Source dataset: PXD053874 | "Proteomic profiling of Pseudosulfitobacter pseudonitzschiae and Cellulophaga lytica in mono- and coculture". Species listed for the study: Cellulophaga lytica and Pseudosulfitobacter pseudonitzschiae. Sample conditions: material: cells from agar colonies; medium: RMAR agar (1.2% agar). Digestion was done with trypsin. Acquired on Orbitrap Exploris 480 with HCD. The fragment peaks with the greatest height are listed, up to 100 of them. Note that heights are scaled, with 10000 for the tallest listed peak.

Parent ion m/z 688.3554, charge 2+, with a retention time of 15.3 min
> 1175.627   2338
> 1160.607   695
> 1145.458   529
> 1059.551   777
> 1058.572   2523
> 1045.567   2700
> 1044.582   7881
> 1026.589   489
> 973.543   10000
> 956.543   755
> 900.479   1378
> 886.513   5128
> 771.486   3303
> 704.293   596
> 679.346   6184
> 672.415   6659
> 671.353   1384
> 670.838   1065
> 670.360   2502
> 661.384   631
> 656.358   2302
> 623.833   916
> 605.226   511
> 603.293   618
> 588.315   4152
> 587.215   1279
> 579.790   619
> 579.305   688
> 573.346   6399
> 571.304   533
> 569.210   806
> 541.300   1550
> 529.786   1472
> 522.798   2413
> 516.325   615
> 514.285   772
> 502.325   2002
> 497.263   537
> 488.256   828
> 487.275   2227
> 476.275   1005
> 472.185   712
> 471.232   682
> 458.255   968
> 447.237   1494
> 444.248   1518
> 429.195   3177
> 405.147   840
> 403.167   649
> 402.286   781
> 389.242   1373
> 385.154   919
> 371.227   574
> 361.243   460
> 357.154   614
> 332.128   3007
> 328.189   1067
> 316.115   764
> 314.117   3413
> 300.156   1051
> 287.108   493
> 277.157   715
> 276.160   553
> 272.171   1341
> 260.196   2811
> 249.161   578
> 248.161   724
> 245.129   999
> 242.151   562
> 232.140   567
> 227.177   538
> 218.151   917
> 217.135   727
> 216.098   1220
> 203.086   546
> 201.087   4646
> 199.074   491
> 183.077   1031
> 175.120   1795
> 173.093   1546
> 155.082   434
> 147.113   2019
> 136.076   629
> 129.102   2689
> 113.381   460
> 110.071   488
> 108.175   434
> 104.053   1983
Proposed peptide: EAMASDVVGNKVR
Probability: 99%
Molecular formula: C56H98N18O20S; Theoretical neutral mass: 1374.6925 Da; Matched intensity: 58%; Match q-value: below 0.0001; Protein: Aerotolerance-related exported protein (Celly_1145, F0RFM5); Position in protein: 474-486; Protein's organism: Cellulophaga lytica; Precursor neutral mass: 1374.696 Da
Peak annotations:
ion	m/z
y(1)	175.12
y(3)	402.29
y(4)	516.33
y(5)	573.35
y(6)	672.42
y(7)	771.49
y(8)	886.51
y(9)	973.54
y(9)^2	487.28
y(10)	1044.58
y(10)^2	522.80
y(11)	1175.63
y(11)^2	588.32
y(12)^2	623.83
b(2)	201.09
b(3)	332.13
b(4)	403.17
b(6)	605.23
b(7)	704.29
y(10)-NH3^2	514.29
y(11)-H2O^2	579.31
b(2)-H2O	183.08
b(3)-H2O	314.12
b(4)-H2O	385.15
b(5)-H2O	472.19
b(6)-H2O	587.22
a(2)	173.09
parent-H2O^2	679.35
internal AM	203.09
internal MASD	405.15
immonium M	104.05